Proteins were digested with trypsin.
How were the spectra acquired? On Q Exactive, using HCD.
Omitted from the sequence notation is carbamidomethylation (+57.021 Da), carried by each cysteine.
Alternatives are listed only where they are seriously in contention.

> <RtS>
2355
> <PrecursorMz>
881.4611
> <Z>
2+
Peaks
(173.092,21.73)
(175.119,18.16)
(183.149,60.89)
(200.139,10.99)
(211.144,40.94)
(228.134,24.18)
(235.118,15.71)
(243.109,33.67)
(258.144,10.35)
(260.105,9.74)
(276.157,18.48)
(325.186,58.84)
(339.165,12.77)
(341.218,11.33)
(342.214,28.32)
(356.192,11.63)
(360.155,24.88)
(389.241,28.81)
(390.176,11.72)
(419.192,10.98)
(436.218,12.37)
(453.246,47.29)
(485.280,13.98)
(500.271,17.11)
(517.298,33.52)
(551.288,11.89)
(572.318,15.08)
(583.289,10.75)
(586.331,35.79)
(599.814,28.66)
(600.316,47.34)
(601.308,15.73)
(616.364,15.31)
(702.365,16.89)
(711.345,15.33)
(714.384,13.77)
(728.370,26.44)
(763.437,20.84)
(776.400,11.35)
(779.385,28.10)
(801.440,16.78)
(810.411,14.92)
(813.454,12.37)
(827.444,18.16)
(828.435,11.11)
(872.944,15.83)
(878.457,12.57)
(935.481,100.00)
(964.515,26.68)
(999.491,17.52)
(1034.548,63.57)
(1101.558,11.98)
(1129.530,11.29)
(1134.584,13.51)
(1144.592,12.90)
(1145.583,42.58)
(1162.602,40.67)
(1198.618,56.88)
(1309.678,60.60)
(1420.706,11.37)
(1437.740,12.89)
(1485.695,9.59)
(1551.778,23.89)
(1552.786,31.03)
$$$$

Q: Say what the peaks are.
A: y2 +EK (276.157); y3 +L (389.241); y4 +Q (517.298); y5 +V (616.364); y6 +F (763.437); y7 +D (878.457); y8 +G (935.481); y9 +V (1034.548); y10 +Q (1162.602); y11 +F (1309.678); y12 +Q (1437.740); y13 +N (1551.778); y13²⁺ (776.400); b2 +PL (211.144); b3 +N (325.186); b4 +Q (453.246); b5 +F (600.316); b6 +Q (728.370); b7 +V (827.444); b9 +GD (999.491); y2-H2O (258.144); y4-NH3 (500.271); y10-H2O (1144.592); y10-NH3 (1145.583); y12-NH3 (1420.706); b4-NH3 (436.218); b5-NH3 (583.289); b6-NH3 (711.345); b7-NH3 (810.411); b10-NH3 (1129.530); a2 (183.149); a5 (572.318); parent-NH3²⁺ (872.944); internal LN-CO (200.139); internal LN (228.134); internal NQ (243.109); internal VQL (341.218); internal LNQ (356.192); internal NQF (390.176); internal VGDF (419.192); y13+i (1552.786)

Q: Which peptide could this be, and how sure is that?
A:
- PLNQFQVGDFVQLEK (confidence 0.99)

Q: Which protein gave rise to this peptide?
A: Small ribosomal subunit protein uS17c (LOC104227633, A0A1U7WLQ4, Nicotiana sylvestris), residues 102 to 116 (not unique: other genes encoding it, 1).

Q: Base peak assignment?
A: m/z 935.481 represents y8, namely the last 8 residues (GDFVQLEK), charge 1+.